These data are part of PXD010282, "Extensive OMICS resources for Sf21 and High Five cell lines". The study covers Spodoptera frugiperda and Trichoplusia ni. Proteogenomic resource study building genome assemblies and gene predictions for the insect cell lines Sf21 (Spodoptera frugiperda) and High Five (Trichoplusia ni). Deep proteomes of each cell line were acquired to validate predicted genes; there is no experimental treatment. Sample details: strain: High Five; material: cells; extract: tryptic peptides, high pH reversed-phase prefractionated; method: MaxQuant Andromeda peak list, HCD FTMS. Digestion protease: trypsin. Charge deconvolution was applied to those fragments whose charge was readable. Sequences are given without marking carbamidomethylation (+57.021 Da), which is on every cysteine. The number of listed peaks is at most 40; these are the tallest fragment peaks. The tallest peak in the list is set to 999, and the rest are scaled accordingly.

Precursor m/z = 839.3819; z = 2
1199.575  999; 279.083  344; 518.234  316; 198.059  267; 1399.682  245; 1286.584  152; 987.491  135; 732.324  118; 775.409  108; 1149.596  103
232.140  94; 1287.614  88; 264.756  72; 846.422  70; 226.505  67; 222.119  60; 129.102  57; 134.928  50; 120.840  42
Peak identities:
  232.140 y2+ +GR
  518.234 y5+ +GND
  732.324 y7+ +VD
  987.491 y10+ +AAL
  1199.575 y12+ +PD
  1286.584 y13+ +S
  1399.682 y14+ +L
  279.083 b2+ +MM(+15.99)
Leading candidate: MM(+15.99)LSPDAALVDGNDGR
Confidence in the match: 0.55
Runners-up: M(+15.99)MLSPDAALVDGNDGR (confidence 0.35)
The doubt is over which residue is modified.
Source protein: Nuclear pore complex protein Nup160 (LOC113501404, A0A7E5WC87); Precursor neutral mass: 1676.749 Da